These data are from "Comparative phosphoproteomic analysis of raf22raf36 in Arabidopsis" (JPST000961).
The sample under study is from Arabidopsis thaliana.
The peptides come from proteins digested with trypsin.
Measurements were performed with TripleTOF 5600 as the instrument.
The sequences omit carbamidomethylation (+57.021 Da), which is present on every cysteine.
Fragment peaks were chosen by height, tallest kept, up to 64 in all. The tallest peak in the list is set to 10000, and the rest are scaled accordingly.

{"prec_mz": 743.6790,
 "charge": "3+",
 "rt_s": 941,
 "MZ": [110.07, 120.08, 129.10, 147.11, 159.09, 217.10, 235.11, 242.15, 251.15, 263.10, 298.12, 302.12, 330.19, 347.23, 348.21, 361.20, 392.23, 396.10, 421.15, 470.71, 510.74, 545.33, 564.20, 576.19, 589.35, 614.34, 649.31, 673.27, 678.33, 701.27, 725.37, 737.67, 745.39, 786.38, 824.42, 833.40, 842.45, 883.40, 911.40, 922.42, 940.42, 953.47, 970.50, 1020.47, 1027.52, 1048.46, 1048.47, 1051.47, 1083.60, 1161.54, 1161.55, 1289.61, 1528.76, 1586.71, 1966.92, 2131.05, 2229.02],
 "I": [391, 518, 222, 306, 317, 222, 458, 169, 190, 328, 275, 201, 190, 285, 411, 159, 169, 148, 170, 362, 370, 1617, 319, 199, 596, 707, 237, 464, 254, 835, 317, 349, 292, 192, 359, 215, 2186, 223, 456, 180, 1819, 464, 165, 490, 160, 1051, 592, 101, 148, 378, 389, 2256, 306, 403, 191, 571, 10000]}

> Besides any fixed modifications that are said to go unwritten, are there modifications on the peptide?
Yes, the peptide carries phosphorylation on S13.

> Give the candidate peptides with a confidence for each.
  FDWDHPLHLQPMS[Phospho]PTTVK: 99%

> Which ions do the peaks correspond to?
| m/z | ion |
|---|---|
| 110.07 | imm. H |
| 120.08 | imm. F |
| 147.11 | y1 |
| 159.09 | imm. W |
| 235.11 | a2 |
| 242.15 | int(LQ) |
| 251.15 | int(LH) |
| 263.10 | b2 |
| 347.23 | y3 |
| 396.10 | int(PMS[Phospho]) |
| 470.71 | y8++ |
| 545.33 | y5 |
| 564.20 | b4 |
| 589.35 | int(PLHLQ) |
| 614.34 | y6-H3PO4 |
| 673.27 | a5 |
| 701.27 | b5 |
| 737.67 | precursor-H2O+++ |
| 745.39 | y7-H3PO4 |
| 833.40 | y14++ |
| 842.45 | y8-H3PO4 |
| 883.40 | a7 |
| 911.40 | b7 |
| 922.42 | y8-H2O |
| 940.42 | y8 |
| 970.50 | y9-H3PO4 |
| 1020.47 | a8 |
| 1048.46 | b8 |
| 1083.60 | y10-H3PO4 |
| 1161.54 | b9 |
| 1289.61 | b10 |
| 1528.76 | y13 |
| 1586.71 | b13-H3PO4 |
| 1966.92 | y16 |
| 2229.02 | precursor |

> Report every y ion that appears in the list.
y1, y3, y5, y8, y13, y14 and y16.

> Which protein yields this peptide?
UDP-glucose 6-dehydrogenase 2 (UGD2, Q9LIA8), residues 381 to 398; number of other genes with the same peptide: 5.